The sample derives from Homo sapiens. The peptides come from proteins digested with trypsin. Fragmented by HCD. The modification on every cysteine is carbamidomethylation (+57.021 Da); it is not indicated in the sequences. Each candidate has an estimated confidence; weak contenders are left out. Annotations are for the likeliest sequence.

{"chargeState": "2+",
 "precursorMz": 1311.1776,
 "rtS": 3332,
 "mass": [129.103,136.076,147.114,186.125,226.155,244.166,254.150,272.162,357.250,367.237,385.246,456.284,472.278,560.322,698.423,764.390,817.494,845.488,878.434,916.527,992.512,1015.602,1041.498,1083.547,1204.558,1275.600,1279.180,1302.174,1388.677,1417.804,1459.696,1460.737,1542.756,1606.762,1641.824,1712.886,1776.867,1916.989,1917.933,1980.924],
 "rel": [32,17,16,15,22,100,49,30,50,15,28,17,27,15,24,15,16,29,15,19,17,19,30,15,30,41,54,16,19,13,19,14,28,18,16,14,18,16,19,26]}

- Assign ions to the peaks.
  244.166 → y2
1279.180 → precursor-CH4SO²⁺
357.250 → y3
254.150 → b3-H2O
1275.600 → y10
129.103 → y1-H2O
1204.558 → y9
272.162 → b3
1041.498 → y8
845.488 → b9
385.246 → b4
1542.756 → y13-CH4SO
472.278 → y4
1980.924 → y17
698.423 → b8
226.155 → y2-H2O
1388.677 → y11
916.527 → b10
1459.696 → y12
1015.602 → b11
1606.762 → y13
1776.867 → y15
136.076 → immonium Y
456.284 → b5
1302.174 → precursor-H2O²⁺
1641.824 → y14-CH4SO
817.494 → a9
147.114 → y1
186.125 → internal GK
764.390 → y6
878.434 → y7
367.237 → b4-H2O
1083.547 → y19²⁺
1417.804 → b15

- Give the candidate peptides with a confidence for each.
  ASLLAGKGFAVM(ox)ALAYYNYEDLPK
Reliability: 99%
Lower-ranked matches: nothing close

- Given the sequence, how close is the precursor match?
  By calculation the m/z is 1311.1696, which means an error of +6.1 ppm.

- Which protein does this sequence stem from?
  Acyl-coenzyme A thioesterase 1 (ACOT1, Q86TX2), residues 175 to 198; it is shared, with other genes numbering 1.

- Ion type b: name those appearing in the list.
  b3, b4, b5, b8, b9, b10, b11 and b15.

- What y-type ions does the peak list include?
  y1, y2, y3, y4, y6, y7, y8, y9, y10, y11, y12, y13, y15, y17 and y19.